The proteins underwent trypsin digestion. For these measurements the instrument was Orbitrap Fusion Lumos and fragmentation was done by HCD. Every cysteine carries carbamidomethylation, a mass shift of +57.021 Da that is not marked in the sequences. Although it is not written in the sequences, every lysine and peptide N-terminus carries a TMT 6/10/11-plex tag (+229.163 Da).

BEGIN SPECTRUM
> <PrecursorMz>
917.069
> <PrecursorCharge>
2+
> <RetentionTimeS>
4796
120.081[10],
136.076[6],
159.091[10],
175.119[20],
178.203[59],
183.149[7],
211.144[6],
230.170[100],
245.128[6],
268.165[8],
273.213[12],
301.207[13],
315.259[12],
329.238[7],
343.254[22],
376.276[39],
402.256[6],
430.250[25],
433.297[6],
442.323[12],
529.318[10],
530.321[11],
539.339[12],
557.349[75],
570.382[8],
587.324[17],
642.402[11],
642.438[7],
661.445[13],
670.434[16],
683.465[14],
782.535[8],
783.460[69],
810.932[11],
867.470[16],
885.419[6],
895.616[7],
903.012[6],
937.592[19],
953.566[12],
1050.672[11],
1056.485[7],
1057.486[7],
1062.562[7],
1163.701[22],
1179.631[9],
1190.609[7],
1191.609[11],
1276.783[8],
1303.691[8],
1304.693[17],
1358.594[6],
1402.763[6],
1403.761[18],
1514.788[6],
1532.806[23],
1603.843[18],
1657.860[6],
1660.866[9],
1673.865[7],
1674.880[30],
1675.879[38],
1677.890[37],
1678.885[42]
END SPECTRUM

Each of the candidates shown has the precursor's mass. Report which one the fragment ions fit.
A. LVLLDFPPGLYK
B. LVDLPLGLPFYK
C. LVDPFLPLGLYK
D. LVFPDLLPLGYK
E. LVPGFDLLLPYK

B: LVDLPLGLPFYK. Number of matched b and y ions: 4 for A, 12 for B, 6 for C, 4 for D and 4 for E.

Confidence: very strong
Interpreted peaks: 230.170 -> tag ion, 557.349 -> b3, 783.460 -> y4, 376.276 -> y1, 343.254 -> b1, 1163.701 -> y8, 937.592 -> b7, 670.434 -> b4, 442.323 -> b2, 539.339 -> y2, 315.259 -> a1, 953.566 -> y6, 1050.672 -> b8, 120.081 -> Imm-F, 1276.783 -> y9, 268.165 -> internal-PLG, 642.438 -> a4, 136.076 -> Imm-Y